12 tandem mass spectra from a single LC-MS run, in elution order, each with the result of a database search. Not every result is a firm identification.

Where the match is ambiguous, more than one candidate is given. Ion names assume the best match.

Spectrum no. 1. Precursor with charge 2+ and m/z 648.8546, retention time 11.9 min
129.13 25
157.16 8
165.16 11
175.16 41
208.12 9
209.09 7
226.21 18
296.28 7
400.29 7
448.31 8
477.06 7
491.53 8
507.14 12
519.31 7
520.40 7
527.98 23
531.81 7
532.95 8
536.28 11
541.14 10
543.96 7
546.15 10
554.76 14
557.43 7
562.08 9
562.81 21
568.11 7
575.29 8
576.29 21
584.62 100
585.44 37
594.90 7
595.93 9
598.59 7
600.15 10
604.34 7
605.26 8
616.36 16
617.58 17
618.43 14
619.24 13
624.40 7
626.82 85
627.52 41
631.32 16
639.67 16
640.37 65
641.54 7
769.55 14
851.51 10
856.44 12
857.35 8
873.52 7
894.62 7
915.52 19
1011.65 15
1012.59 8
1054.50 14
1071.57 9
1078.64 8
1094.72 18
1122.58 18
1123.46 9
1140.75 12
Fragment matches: 175.16 = y(1) +R | 400.29 = y(3) +PQ | 873.52 = y(7) | 1071.57 = y(9) +PT | 536.28 = y(9)++ | 584.62 = y(10)++ +P | 226.21 = b(2) +KP | 618.43 = b(6) | 769.55 = b(7) +E[+21.9819] | 1122.58 = b(10) +KPQ | 562.08 = b(10)++ | 157.16 = y(1)-H2O | 856.44 = y(7)-NH3 | 208.12 = b(2)-H2O | 857.35 = y(7)-NH3 13C | 1123.46 = b(10) 13C
Candidate peptides:
1. KPPTPPEKPQR plus a sodium ion in place of a proton (+21.982 Da), site not determined (90%)

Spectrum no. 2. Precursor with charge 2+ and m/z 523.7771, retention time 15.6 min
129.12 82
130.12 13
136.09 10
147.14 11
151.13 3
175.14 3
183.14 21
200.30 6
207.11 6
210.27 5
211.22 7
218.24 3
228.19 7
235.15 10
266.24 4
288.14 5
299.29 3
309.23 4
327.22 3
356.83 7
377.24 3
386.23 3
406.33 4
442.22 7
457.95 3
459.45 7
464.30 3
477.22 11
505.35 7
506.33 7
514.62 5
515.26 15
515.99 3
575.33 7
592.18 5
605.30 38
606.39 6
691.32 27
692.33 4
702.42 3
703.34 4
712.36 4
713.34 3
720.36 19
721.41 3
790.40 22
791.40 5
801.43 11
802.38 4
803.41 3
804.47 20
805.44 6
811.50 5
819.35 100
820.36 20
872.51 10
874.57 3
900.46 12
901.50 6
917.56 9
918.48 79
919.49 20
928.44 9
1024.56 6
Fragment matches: 147.14 = y(1) +K | 218.24 = y(2) +A | 720.36 = y(6) | 819.35 = y(7) +V | 918.48 = y(8) +V | 228.19 = b(2) +KV | 327.22 = b(3) +V | 464.30 = b(4) +D[+21.9819] | 900.46 = b(8) | 129.12 = y(1)-H2O | 702.42 = y(6)-H2O | 703.34 = y(6)-NH3 | 210.27 = b(2)-H2O | 211.22 = b(2)-NH3 | 309.23 = b(3)-H2O | 811.50 = b(7)-H2O | 299.29 = a(3) | 872.51 = a(8) | 801.43 = y(7)-H2O or a(7) | 136.09 = immonium Y | 721.41 = y(6) 13C | 820.36 = y(7) 13C | 919.49 = y(8) 13C
Candidate peptides:
1. KVVDYTTAK plus a sodium ion in place of a proton (+21.982 Da), site not determined (90%)

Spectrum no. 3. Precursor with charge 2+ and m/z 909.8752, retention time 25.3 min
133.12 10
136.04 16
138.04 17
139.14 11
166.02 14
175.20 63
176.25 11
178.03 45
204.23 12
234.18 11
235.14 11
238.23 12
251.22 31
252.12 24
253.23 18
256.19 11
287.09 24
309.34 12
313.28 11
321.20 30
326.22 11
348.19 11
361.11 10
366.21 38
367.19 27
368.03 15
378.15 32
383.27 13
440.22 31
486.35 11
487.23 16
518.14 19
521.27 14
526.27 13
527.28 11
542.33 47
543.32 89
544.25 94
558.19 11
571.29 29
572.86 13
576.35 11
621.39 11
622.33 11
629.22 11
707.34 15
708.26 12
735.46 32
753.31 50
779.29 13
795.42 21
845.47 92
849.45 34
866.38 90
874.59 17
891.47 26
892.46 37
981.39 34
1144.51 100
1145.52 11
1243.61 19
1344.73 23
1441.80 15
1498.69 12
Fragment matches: 175.20 = y(1) +R | 383.27 = y(3) +HA | 440.22 = y(4) +G | 571.29 = y(5) +M | 795.42 = y(7) +SH | 866.38 = y(8) +A | 981.39 = y(9) +D | 1144.51 = y(10) +Y | 572.86 = y(10)++ | 1243.61 = y(11) +V | 1344.73 = y(12) +T | 1441.80 = y(13) +P | 1498.69 = y(14) +G | 321.20 = b(2) +C[+57.0215]C[+57.0215] | 378.15 = b(3) +G | 576.35 = b(5) +PT | 558.19 = b(5)-H2O | 133.12 = a(1) | 136.04 = immonium Y | 1145.52 = y(10) 13C
Candidate peptides:
1. C[+57.0215]C[+57.0215]GPTVYDASHMGHAR (99%)

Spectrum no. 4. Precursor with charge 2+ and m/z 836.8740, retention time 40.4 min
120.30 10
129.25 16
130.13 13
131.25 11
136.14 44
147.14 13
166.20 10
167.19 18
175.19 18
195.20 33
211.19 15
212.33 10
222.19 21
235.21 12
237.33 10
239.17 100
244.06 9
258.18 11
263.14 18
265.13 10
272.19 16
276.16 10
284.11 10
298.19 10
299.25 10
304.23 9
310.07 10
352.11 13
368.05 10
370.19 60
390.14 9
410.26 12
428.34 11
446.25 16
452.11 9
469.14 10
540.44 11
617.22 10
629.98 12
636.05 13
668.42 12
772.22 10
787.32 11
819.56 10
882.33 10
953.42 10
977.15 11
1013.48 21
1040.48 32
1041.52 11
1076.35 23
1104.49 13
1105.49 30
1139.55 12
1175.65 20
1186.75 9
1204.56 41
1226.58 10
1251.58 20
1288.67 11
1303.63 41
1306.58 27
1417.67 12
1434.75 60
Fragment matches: 147.14 = y(1) +K | 1105.49 = y(9) | 1204.56 = y(10) +V | 1303.63 = y(11) +V | 1434.75 = y(12) +M | 239.17 = b(2) +TH | 370.19 = b(3) +M | 469.14 = b(4) +V | 1251.58 = b(11) | 258.18 = y(2)-NH3 | 1417.67 = y(12)-NH3 | 352.11 = b(3)-H2O | 211.19 = a(2)
Candidate peptides:
1. THMVVANTMEDFQK plus a sodium ion in place of a proton (+21.982 Da), site not determined (90%)

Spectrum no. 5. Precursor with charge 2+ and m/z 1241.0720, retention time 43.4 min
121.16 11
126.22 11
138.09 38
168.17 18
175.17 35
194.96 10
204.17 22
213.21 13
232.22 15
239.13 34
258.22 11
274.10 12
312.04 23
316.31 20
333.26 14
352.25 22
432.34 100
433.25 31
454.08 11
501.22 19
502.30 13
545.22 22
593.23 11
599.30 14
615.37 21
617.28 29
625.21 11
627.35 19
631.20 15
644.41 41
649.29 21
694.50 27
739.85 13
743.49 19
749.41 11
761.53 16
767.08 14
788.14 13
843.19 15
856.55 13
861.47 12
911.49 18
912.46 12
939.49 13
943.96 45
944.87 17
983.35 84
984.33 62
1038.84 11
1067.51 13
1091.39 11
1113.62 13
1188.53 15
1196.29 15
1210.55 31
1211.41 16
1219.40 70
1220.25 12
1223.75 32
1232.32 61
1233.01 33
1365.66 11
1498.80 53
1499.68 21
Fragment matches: 175.17 = y(1) +R | 232.22 = y(2) +G | 333.26 = y(3) +T | 432.34 = y(4) +V | 644.41 = y(6) +PD | 743.49 = y(7) +V | 1498.80 = y(14) | 943.96 = y(17)++ +NHD[+21.9819] | 239.13 = b(2) +TH | 352.25 = b(3) +I | 983.35 = b(8) | 627.35 = y(6)-NH3 | 1232.32 = precursor-H2O++ | 1233.01 = precursor-NH3++ | 433.25 = y(4) 13C | 984.33 = b(8) 13C | 1499.68 = y(14) 13C
Candidate peptides:
1. THIQDNHDGTYTVAYVPDVTGR and a sodium ion in place of a proton (+21.982 Da), position not fixed by the fragments (90%)

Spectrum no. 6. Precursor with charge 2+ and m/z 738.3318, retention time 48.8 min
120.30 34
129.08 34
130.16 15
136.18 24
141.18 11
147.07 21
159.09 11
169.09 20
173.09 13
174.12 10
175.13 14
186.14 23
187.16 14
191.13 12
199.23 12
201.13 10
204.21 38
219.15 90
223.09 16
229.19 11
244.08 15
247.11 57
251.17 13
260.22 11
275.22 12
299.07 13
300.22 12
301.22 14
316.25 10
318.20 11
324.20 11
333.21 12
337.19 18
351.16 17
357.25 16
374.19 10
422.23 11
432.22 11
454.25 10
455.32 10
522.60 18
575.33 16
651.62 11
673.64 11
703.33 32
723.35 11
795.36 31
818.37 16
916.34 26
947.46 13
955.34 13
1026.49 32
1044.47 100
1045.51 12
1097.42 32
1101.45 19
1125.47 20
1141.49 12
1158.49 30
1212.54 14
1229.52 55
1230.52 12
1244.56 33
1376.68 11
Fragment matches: 147.07 = y(1) +K | 204.21 = y(2) +G | 351.16 = y(3) +F | 422.23 = y(4) +A | 818.37 = y(7) +D[+21.9819]C[+57.0215]V | 947.46 = y(8) +E | 1044.47 = y(9) +P | 1158.49 = y(10) +N | 1229.52 = y(11) +A | 1376.68 = y(12) +F | 247.11 = b(2) +VF | 318.20 = b(3) +A | 432.22 = b(4) +N | 795.36 = b(7) +PED[+21.9819] | 955.34 = b(8) +C[+57.0215] | 1125.47 = b(10) +VA | 129.08 = y(1)-H2O | 186.14 = y(2)-H2O | 333.21 = y(3)-H2O | 1141.49 = y(10)-NH3 | 1212.54 = y(11)-NH3 | 229.19 = b(2)-H2O | 219.15 = a(2) | 1026.49 = a(9) or y(9)-H2O | 1045.51 = y(9) 13C | 1230.52 = y(11) 13C
Candidate peptides:
1. VFANPEDC[+57.0215]VAFGK plus a sodium ion in place of a proton (+21.982 Da), site not determined (90%)

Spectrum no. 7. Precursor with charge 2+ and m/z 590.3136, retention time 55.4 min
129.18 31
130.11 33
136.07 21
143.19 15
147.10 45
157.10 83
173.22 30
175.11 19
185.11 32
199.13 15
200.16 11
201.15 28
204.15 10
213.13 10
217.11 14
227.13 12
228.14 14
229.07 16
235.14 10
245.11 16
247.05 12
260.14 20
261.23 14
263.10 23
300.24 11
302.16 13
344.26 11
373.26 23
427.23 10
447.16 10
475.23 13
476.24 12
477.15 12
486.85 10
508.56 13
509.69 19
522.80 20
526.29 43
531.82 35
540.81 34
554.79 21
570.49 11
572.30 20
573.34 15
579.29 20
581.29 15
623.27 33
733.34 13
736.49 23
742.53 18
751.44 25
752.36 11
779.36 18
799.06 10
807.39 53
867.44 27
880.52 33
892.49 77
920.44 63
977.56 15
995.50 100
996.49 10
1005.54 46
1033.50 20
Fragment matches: 147.10 = y(1) +K | 260.14 = y(2) +L | 373.26 = y(3) +L | 880.52 = y(8) | 995.50 = y(9) +D | 554.79 = y(10)++ +L | 185.11 = b(2) +AL | 300.24 = b(3) +D | 623.27 = b(6) +E[+21.9819]GD | 807.39 = b(8) +IA | 920.44 = b(9) +L | 1033.50 = b(10) +L | 129.18 = y(1)-H2O | 130.11 = y(1)-NH3 | 157.10 = a(2) | 779.36 = a(8) | 581.29 = precursor-H2O++ | 996.49 = y(9) 13C
Candidate peptides:
1. ALDEGDIALLK plus a sodium ion in place of a proton (+21.982 Da), site not determined (90%)

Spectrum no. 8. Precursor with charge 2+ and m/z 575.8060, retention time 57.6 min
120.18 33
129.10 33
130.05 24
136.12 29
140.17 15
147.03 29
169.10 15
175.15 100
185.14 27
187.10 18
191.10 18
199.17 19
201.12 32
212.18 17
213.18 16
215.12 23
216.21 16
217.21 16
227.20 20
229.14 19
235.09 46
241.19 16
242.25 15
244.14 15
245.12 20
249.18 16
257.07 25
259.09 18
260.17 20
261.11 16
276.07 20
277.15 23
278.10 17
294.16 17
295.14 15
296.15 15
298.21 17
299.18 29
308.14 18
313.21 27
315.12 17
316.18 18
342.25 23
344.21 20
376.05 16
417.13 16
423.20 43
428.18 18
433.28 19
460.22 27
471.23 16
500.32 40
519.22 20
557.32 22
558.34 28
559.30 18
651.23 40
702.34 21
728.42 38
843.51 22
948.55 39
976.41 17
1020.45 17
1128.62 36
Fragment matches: 175.15 = y(1) +R | 500.32 = y(4) +LIV | 728.42 = y(6) +ID | 843.51 = y(7) +D | 308.14 = b(3) +LGD[+21.9819] | 423.20 = b(4) +D | 651.23 = b(6) +ID | 976.41 = b(9) +LIV | 1020.45 = y(9)-NH3 | 519.22 = y(9)++ or b(5)-NH3
Candidate peptides:
1. LGDDIDLIVR and a sodium ion in place of a proton (+21.982 Da), position not fixed by the fragments (90%)

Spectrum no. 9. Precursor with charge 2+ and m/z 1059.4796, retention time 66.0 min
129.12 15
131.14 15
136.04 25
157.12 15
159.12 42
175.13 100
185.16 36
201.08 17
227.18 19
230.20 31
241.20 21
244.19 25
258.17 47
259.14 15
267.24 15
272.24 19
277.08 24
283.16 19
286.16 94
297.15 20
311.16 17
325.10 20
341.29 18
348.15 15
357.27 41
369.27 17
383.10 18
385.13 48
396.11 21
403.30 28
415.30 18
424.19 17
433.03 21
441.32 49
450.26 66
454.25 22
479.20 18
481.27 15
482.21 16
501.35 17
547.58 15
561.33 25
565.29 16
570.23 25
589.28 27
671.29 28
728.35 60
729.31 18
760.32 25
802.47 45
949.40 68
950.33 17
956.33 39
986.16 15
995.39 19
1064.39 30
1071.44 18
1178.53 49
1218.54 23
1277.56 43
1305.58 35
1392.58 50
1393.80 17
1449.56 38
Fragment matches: 175.13 = y(1) +R | 441.32 = y(3) +HE | 570.23 = y(4) +E | 671.29 = y(5) +T | 802.47 = y(6) +M | 949.40 = y(7) +F | 1064.39 = y(8) +D | 1178.53 = y(9) +N | 1277.56 = y(10) +V | 1392.58 = y(11) +D | 286.16 = b(3) +N[+0.9840]GL | 385.13 = b(4) +V | 157.12 = y(1)-H2O | 424.19 = y(3)-NH3 | 481.27 = b(5)-NH3 | 258.17 = a(3) | 950.33 = y(7) 13C
Candidate peptides:
1. N[+0.9840]GLVINNDVNDFMTEHER (90%)

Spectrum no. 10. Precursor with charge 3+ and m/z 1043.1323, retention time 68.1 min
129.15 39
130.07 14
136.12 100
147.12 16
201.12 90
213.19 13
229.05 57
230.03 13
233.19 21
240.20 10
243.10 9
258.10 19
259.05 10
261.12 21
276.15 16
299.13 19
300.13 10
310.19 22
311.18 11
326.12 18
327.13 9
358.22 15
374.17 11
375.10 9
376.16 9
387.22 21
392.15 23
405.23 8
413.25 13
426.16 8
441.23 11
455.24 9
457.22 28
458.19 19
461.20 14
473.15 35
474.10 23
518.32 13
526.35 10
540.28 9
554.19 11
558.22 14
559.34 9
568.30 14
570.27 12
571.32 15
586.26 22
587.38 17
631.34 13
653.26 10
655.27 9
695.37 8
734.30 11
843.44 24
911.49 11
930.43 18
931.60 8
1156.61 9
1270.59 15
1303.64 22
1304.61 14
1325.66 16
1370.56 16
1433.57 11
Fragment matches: 147.12 = y(1) +K | 276.15 = y(2) +E | 405.23 = y(3) +E | 518.32 = y(4) +L | 631.34 = y(5) +I | 843.44 = y(7) +PD | 930.43 = y(8) +S | 1303.64 = y(11) +PYL | 229.05 = b(2) +DI | 392.15 = b(3) +Y | 129.15 = y(1)-H2O | 258.10 = y(2)-H2O | 374.17 = b(3)-H2O | 201.12 = a(2) | 136.12 = immonium Y | 931.60 = y(8) 13C | 1304.61 = y(11) 13C
Candidate peptides:
1. DIYYNNMEEVC[+57.0215]GGEKPYLSPDILEEK with a sodium ion in place of a proton (+21.982 Da); the site is not settled (40%)
2. other (60%)

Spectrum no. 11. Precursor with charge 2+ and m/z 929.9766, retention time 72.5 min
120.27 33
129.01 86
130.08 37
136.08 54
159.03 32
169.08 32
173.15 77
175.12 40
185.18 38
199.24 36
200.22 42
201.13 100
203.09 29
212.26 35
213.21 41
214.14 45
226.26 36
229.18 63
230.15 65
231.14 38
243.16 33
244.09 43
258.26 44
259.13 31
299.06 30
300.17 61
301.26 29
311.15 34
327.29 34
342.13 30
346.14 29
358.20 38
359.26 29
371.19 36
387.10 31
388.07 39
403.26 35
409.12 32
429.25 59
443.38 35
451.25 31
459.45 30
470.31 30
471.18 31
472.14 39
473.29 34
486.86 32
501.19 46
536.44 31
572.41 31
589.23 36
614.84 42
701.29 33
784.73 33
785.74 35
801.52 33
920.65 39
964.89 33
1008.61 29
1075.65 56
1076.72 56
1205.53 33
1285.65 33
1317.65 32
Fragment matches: nothing assigned
Candidate peptides: no confident match

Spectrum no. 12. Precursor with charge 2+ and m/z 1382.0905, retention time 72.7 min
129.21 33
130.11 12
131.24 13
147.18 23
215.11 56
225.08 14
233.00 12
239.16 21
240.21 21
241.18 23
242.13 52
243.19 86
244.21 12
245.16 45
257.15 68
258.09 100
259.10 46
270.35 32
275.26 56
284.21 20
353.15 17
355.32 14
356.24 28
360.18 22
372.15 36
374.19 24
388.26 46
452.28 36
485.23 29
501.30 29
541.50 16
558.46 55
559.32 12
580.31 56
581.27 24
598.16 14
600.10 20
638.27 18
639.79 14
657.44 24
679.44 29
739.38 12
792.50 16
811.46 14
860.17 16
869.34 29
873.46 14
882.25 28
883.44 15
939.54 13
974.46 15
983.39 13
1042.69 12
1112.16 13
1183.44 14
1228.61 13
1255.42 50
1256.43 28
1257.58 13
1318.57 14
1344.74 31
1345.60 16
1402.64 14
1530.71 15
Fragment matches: nothing assigned
Candidate peptides: unassigned

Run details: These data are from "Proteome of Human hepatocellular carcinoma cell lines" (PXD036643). The sample was sourced from Homo sapiens. Cells lysed in T-PER with sonication, FASP trypsin digestion, high-pH reversed-phase tip fractionation into six fractions; nanoLC C18 80-min gradient on Orbitrap Fusion Lumos, DDA with HCD and ion-trap MS2. Sample details: run type: fraction series; strain: HCCLM3; material: cultured cells; health: hepatocellular carcinoma; medium: DMEM with 10% fetal bovine serum; extract: whole-cell lysate tryptic peptides, high-pH reversed-phase fractionated; fraction: 3. Cleavage enzyme: trypsin. Precursors were fragmented using HCD. Fragment m/z values are accurate only to about 0.5.